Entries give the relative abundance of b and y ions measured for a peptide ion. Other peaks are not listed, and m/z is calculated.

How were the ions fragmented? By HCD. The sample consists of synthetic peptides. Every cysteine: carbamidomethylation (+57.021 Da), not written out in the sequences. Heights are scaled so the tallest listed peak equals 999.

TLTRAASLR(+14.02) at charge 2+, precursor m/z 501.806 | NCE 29
189.135 = 999 [y1]
215.139 = 330 [b2]
302.219 = 50 [y2]
316.187 = 60 [b3]
394.741 = 180 [y7++]
460.288 = 230 [y4]
472.288 = 170 [b4]
531.325 = 390 [y5]
701.394 = 100 [b7]
814.478 = 779 [b8]

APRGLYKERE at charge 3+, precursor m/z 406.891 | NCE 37
281.153 = 90 [y4++]
304.162 = 599 [y2]
325.198 = 70 [b3]
382.220 = 240 [b4]
433.204 = 999 [y3]
495.304 = 609 [b5]
525.788 = 80 [y8++]
561.299 = 929 [y4]
574.315 = 689 [y9++]
658.367 = 140 [b6]
724.362 = 270 [y5]
894.468 = 190 [y7]

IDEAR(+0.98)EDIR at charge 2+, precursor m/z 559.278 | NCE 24
175.119 = 170 [y1]
229.118 = 999 [b2]
288.203 = 869 [y2]
345.182 = 20 [y5++]
358.161 = 440 [b3]
380.701 = 30 [y6++]
403.230 = 230 [y3]
429.198 = 300 [b4]
445.222 = 180 [y7++]
472.222 = 10 [b8++]
502.736 = 130 [y8++]
532.273 = 739 [y4]
586.283 = 80 [b5]
689.358 = 380 [y5]
715.326 = 20 [b6]
760.395 = 390 [y6]
830.353 = 120 [b7]
889.437 = 460 [y7]
943.437 = 20 [b8]
1004.464 = 390 [y8]

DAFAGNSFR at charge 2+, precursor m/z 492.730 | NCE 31
175.119 = 170 [y1]
187.071 = 220 [b2]
322.187 = 30 [y2]
326.164 = 10 [y6++]
334.140 = 210 [b3]
399.698 = 80 [y7++]
405.177 = 30 [b4]
409.219 = 60 [y3]
523.262 = 70 [y4]
580.284 = 939 [y5]
651.321 = 999 [y6]
798.389 = 290 [y7]

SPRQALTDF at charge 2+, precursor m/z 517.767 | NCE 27
166.086 = 649 [y1]
185.092 = 20 [b2]
270.648 = 80 [b5++]
281.113 = 719 [y2]
327.190 = 130 [b6++]
341.193 = 50 [b3]
377.714 = 160 [b7++]
382.161 = 190 [y3]
435.227 = 460 [b8++]
469.252 = 50 [b4]
474.251 = 20 [y8++]
495.245 = 30 [y4]
540.289 = 410 [b5]
653.373 = 999 [b6]
754.421 = 799 [b7]
850.442 = 30 [y7]
869.448 = 859 [b8]

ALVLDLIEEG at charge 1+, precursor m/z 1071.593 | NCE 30
185.128 = 280 [b2]
205.082 = 10 [y2]
284.197 = 529 [b3]
334.124 = 30 [y3]
397.281 = 220 [b4]
447.209 = 20 [y4]
512.308 = 999 [b5]
625.392 = 619 [b6]
738.476 = 70 [b7]
867.519 = 30 [b8]

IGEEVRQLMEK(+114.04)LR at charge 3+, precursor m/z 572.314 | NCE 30
171.113 = 60 [b2]
175.119 = 60 [y1]
288.203 = 50 [y2]
300.155 = 10 [b3]
406.717 = 20 [b7++]
530.341 = 20 [y3]
594.338 = 30 [y8++]
643.872 = 80 [y9++]
659.383 = 60 [y4]
708.393 = 100 [y10++]
772.914 = 200 [y11++]
790.424 = 40 [y5]
801.425 = 999 [y12++]
812.426 = 20 [b7]
925.510 = 20 [b8]

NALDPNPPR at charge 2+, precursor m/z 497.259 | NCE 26
186.087 = 340 [b2]
272.172 = 10 [y2]
290.664 = 160 [y5++]
299.171 = 220 [b3]
348.177 = 20 [y6++]
369.224 = 100 [y3]
414.198 = 110 [b4]
440.238 = 10 [y8++]
483.267 = 20 [y4]
580.320 = 999 [y5]
625.294 = 10 [b6]
695.347 = 500 [y6]
808.431 = 480 [y7]
879.468 = 20 [y8]

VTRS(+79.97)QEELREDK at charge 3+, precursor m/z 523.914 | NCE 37
147.113 = 999 [y1]
201.123 = 230 [b2]
262.140 = 829 [y2]
330.687 = 939 [y5++]
357.224 = 230 [b3]
395.209 = 140 [y6++]
523.759 = 809 [y8++]
547.283 = 400 [y4]
590.280 = 140 [b9++]
654.801 = 420 [b10++]
660.367 = 929 [y5]
712.314 = 220 [b11++]
735.833 = 310 [y11++]
789.410 = 609 [y6]
910.367 = 190 [b7]
918.453 = 270 [y7]

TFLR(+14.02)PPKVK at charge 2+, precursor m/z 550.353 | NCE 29
147.113 = 789 [y1]
246.181 = 500 [y2]
249.123 = 220 [b2]
315.192 = 170 [b5++]
427.766 = 60 [b7++]
477.300 = 829 [b8++]
532.324 = 240 [b4]
568.382 = 330 [y5]
629.377 = 200 [b5]
738.498 = 70 [y6]
851.583 = 320 [y7]
854.525 = 949 [b7]
953.593 = 999 [b8]